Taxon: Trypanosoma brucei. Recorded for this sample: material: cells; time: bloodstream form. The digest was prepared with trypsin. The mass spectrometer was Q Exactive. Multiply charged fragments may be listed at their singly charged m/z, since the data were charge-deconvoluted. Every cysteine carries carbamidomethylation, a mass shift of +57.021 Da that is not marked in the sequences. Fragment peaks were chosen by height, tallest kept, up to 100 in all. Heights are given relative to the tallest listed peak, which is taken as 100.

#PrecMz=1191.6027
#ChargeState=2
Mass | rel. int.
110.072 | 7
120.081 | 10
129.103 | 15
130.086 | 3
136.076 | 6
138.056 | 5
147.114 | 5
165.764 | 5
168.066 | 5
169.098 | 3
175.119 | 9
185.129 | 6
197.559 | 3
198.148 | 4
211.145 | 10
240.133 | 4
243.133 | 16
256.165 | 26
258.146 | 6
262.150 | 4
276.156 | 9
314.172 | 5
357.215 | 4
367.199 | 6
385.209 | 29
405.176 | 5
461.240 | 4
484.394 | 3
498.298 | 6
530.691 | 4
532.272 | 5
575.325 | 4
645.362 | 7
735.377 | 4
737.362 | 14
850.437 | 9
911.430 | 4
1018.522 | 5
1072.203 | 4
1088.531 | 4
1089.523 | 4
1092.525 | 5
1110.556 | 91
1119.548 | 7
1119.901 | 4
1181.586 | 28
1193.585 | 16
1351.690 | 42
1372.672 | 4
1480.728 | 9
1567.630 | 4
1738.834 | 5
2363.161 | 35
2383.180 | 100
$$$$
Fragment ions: y1 +K 147.114 | y2 +E 276.156 | y5 +SRW[Dioxidation] 737.362 | y6 +L 850.437 | y8 +PY 1110.556 | y9 +A 1181.586 | y11 +GL 1351.690 | y12 +E 1480.728 | b3 +AAL 256.165 | b4 +E 385.209 | b5 +L 498.298 | b6 +F 645.362 | b10 1088.531 | y1-18 129.103 | y1-17 130.086 | y2-18 258.146 | b4-18 367.199 | a4 357.215 | AP internal 169.098 | AL internal 185.129 | LE internal 243.133 | ALE internal 314.172 | FEQ internal 405.176 | PYLS internal 461.240 | imm F 120.081 | imm Y 136.076
Best candidate: AALELFEQEGLAPYLSRW[Dioxidation]EK
ID confidence: good
Could also be: none close
Molecular formula: C109H164N26O34 | Monoisotopic mass: 2381.1903 Da | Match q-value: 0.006 | Protein's organism: Escherichia coli | Observed mass: 2381.191 Da